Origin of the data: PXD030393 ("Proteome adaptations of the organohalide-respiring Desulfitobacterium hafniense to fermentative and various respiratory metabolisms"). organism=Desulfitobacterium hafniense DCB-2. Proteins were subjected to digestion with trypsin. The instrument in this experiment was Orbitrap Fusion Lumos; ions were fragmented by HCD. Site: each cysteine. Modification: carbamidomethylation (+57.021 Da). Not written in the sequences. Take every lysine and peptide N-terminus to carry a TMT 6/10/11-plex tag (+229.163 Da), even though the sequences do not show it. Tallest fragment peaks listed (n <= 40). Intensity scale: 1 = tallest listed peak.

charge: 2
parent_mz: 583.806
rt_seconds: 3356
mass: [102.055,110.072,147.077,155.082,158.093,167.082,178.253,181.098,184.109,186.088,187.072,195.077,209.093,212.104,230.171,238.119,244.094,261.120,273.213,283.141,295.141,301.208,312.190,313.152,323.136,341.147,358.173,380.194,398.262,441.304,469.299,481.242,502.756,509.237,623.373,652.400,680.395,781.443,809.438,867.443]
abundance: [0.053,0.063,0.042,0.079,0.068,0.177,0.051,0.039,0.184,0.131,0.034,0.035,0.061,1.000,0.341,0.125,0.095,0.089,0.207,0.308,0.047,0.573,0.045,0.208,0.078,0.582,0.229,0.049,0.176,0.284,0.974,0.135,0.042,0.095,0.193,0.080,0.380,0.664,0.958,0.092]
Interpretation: APAPGGEPNAG (prob. 99%)
Chemical formula: C47[13C]4H80N13[15N]O17
Intensity explained: 87%
Neutral mass: 1165.597 Da
Termini: one end was not made by the enzyme
What each peak is: imm(E) = 102.06, y2 = 147.08, int(PG) = 155.08, int(NA-CO) = 158.09, int(PN-CO) = 184.11, int(NA) = 186.09, int(GE) = 187.07, int(PN) = 212.10, whole tag = 230.17, y3-NH3 = 244.09, y3 = 261.12, a1 = 273.21, int(PNA) = 283.14, b1 = 301.21, y4-NH3 = 341.15, y4 = 358.17, int(PAPGG) = 380.19, b2 = 398.26, a3 = 441.30, b3 = 469.30, int(PAPGGE) = 509.24, b5 = 623.37, a6 = 652.40, b6 = 680.40, a7 = 781.44, b7 = 809.44